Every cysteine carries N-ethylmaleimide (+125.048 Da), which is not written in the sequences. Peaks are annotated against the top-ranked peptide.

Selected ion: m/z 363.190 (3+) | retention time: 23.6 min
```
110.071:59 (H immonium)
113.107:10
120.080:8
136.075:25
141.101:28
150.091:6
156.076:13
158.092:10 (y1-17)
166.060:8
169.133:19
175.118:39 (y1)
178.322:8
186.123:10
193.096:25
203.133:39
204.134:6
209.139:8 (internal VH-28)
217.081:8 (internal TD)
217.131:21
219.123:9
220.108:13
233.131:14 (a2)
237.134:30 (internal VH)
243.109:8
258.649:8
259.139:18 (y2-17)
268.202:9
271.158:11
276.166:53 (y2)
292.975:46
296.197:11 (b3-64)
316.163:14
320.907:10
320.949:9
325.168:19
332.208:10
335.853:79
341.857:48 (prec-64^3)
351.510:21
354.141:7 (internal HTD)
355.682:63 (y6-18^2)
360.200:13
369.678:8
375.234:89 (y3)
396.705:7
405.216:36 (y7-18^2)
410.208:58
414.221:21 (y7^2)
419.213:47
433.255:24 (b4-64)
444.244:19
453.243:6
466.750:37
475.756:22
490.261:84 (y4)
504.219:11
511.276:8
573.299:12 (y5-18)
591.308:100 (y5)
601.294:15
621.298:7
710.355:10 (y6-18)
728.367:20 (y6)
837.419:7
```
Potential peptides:
1. M(ox)LVHTDVTR (confidence 0.99)
PTMs: oxidation on M1; Monoisotopic mass: 1086.5492 Da; Matched intensity: 50%; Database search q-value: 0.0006; Residues the ladder does not order: M1-L2

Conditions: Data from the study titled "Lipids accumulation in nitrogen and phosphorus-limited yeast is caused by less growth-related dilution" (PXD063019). The study covers Yarrowia lipolytica and Rhodotorula toruloides. The study tests whether lipid accumulation in nitrogen- or phosphorus-limited oleaginous yeasts comes from higher lipid biosynthetic flux or from less dilution by growth, using 13C-glucose tracing and quantitative proteomics in Rhodotorula toruloides and Yarrowia lipolytica. These runs are label-free, absolute-quantification proteomics of R. toruloides lysate spiked with the UPS2 standard and fractionated by reverse-phase HPLC. Sample details: strain: IFO0880; material: cells; method: label-free data-dependent acquisition, Orbitrap Fusion Lumos. The enzyme used for digestion was trypsin. MS/MS fragmentation: HCD.